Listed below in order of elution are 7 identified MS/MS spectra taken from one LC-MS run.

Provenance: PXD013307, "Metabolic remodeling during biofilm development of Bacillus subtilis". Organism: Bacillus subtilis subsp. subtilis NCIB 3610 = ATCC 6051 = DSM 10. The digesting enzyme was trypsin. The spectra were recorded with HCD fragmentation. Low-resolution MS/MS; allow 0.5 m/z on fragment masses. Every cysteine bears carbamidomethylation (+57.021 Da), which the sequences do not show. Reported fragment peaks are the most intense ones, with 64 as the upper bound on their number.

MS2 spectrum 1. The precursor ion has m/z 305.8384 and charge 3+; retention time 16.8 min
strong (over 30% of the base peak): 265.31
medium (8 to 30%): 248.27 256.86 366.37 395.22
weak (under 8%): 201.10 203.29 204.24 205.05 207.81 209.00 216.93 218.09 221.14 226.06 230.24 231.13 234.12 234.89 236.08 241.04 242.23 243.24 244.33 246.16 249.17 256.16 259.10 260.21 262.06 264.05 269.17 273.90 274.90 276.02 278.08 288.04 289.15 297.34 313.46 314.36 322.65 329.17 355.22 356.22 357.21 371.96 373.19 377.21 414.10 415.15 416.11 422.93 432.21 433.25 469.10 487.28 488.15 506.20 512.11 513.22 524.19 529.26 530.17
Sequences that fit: {"AISDPTRR": 0.98}
Modifications: none; Mass error: -0.0 ppm; Explained intensity: 41%; Residues the ladder does not order: A1-I2, S3-D4, T6-R8
Explained peaks: y4++ 265.31; y6++ 366.37; y3+ 432.21; y3+ 13C 433.25; y4+ 529.26; y4+ 13C 530.17

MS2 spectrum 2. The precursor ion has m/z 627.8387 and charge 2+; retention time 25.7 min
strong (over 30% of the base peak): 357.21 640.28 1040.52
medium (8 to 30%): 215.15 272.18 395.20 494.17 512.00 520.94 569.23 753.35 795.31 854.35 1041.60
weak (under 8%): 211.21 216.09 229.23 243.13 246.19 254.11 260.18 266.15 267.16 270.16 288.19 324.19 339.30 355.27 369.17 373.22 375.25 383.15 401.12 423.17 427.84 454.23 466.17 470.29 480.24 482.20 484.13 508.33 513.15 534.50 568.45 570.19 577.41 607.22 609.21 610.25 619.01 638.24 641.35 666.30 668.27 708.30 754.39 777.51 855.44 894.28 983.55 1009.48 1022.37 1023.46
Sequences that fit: {"TLGETIAGHEVK": 0.99}
Modifications: none; Mass error: +1.0 ppm; Explained intensity: 71%; Residues the ladder does not order: T1-L2, G8-H9, V11-K12
Explained peaks: b2+ 215.15; y2+ 246.19; b3-H2O+ 254.11; b3+ 272.18; y3-H2O+ 357.21; a4+ 373.22; y3+ 375.25; b4-H2O+ 383.15; b4+ 401.12; b5-H2O+ 484.13; y4-H2O+ 494.17; y4+ or y10-H2O++ 512.00; y10++ 520.94; y5+ 569.23; y5+ 13C 570.19; y6+ 640.28; y6+ 13C 641.35; b7-H2O+ 668.27; y7+ 753.35; y7+ 13C 754.39; y8+ 854.35; y8+ 13C 855.44; y9+ 983.55; b10+ 1009.48; y10-H2O+ 1022.37; y10+ 1040.52; y10+ 13C 1041.60

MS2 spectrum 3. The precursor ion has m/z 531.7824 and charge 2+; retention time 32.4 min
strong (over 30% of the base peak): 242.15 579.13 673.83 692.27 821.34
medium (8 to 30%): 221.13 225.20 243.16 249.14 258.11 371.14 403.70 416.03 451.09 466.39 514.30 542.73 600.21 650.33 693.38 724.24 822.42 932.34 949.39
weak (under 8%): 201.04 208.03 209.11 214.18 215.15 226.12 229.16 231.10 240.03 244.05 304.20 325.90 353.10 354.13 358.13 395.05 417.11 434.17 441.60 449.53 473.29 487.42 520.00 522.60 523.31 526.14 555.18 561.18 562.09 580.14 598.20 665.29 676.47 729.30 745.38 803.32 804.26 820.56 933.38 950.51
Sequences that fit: {"LQEIQFER": 0.99}
Modifications: none; Mass error: -0.3 ppm; Explained intensity: 49%; Residues the ladder does not order: E7-R8
Explained peaks: a2+ 214.18; b2-NH3+ 225.20; b2+ 242.15; y2+ 304.20; b3-H2O+ 353.10; b3-NH3+ 354.13; b3+ 371.14; y3-NH3+ 434.17; y3+ 451.09; y4-H2O+ 561.18; y4+ 579.13; y4+ 13C 580.14; y5+ 692.27; y5+ 13C 693.38; y6-H2O+ 803.32; y6+ 821.34; y6+ 13C 822.42; y7-NH3+ 932.34; y7-NH3+ 13C 933.38; y7+ 949.39; y7+ 13C 950.51

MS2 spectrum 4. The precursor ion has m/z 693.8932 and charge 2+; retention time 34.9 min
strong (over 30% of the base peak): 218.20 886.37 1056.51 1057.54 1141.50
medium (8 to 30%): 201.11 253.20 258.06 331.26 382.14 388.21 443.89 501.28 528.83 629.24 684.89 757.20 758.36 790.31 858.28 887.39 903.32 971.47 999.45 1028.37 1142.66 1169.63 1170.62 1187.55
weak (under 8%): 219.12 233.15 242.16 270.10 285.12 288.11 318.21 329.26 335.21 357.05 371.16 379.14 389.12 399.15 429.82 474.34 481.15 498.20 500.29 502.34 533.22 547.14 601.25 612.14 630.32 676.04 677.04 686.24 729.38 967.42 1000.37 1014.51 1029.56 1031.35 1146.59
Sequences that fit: {"IREVMGAELGIAK": 0.99}
Modifications: none; Mass error: +1.3 ppm; Explained intensity: 65%; Residues the ladder does not order: I1-R2, A7-E8, A12-K13
Explained peaks: y2-NH3+ 201.11; y2+ 218.20; a2+ 242.16; b2-NH3+ 253.20; b2+ 270.10; y3+ 331.26; b3-NH3+ 382.14; y4+ 388.21; y4+ 13C 389.12; b3+ 399.15; b8++ 443.89; b4-NH3+ 481.15; b4+ 498.20; y5+ 501.28; y5+ 13C 502.34; b10++ 528.83; a5+ 601.25; b5+ 629.24; parent-H2O++ 684.89; b6+ 686.24; a7+ 729.38; y8+ 758.36; b8+ 886.37; b8+ 13C 887.39; y10-NH3+ or a9+ 971.47; b9+ 999.45; b9+ 13C 1000.37; b10+ 1056.51; b10+ 13C 1057.54; b11+ 1169.63; b11+ 13C 1170.62

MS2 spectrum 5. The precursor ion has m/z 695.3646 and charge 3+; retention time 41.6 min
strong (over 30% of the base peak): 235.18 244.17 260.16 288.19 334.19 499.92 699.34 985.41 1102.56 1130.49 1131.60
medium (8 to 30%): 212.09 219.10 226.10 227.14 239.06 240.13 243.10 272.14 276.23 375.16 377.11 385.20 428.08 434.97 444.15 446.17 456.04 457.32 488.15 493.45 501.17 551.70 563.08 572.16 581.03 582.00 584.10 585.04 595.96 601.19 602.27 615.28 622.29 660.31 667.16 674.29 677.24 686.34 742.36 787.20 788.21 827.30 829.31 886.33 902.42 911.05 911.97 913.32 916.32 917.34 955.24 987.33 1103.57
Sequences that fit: {"NTENHIFGIAASSGIATGPVK": 0.98}
Modifications: none; Mass error: +1.0 ppm; Explained intensity: 17%; Residues the ladder does not order: T2-H5, I6-F7, I9-A10, G14-I15, A16-K21
Explained peaks: b8++ 457.32; y6+ 572.16; b11++ 585.04; b5+ 595.96; y14++ 615.28; y8+ 742.36; y9+ 829.31; b19-H2O++ 911.05; b8+ 913.32; y10+ 916.32; y20++ 985.41; y11+ 987.33

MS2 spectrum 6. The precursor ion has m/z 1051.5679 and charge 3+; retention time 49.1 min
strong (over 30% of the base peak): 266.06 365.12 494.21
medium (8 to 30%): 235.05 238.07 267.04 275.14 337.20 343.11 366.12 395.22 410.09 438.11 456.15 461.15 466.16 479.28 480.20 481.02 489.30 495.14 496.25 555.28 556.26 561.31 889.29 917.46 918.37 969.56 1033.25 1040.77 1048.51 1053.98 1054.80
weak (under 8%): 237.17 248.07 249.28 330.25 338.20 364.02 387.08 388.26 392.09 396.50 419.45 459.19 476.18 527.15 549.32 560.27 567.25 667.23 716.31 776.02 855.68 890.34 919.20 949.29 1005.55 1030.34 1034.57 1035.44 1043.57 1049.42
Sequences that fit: {"GHAVEPSASLVPHEDPSLLWINSGVATLKK": 0.90}
Modifications: none; Mass error: +4.8 ppm; Explained intensity: 43%; Residues the ladder does not order: G1-A3, P6-L10, P12-I21, N22-S23, T27-L28
Explained peaks: a3+ 238.07; b3+ 266.06; y2+ 275.14; y6++ 330.25; b4+ 365.12; b4+ 13C 366.12; y9++ 459.19; a5+ or b10-H2O++ 466.16; b5-H2O+ 476.18; y4+ 489.30; b5+ 494.21; b5+ 13C 495.14; y5+ 560.27; y7+ 716.31; y9+ 917.46; b10+ 949.29; b11+ 1048.51; b11+ 13C 1049.42

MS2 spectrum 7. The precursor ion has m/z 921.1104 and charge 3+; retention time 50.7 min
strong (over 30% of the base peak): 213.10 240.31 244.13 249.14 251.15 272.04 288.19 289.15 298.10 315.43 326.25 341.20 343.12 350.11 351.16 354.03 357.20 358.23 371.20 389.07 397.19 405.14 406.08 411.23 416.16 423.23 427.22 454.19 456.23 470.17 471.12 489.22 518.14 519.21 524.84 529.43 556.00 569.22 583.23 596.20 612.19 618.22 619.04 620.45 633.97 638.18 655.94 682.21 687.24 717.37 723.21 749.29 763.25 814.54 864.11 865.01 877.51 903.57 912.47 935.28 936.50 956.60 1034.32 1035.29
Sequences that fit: {"LVNELISAAGTEGMVGGQVADMEAENR": 0.90}
Modifications: none; Mass error: +1.3 ppm; Explained intensity: 22%; Residues the ladder does not order: L1-V2, N3-E4, S7-Q18, A24-E25, N26-R27
Explained peaks: b2+ 213.10; y2+ 289.15; b4+ 456.23; y4+ 489.22; b5+ 569.22; y5+ 618.22; b6+ 682.21; y6+ 749.29; y7+ 864.11; y8+ 935.28; y9+ 1034.32; y9+ 13C 1035.29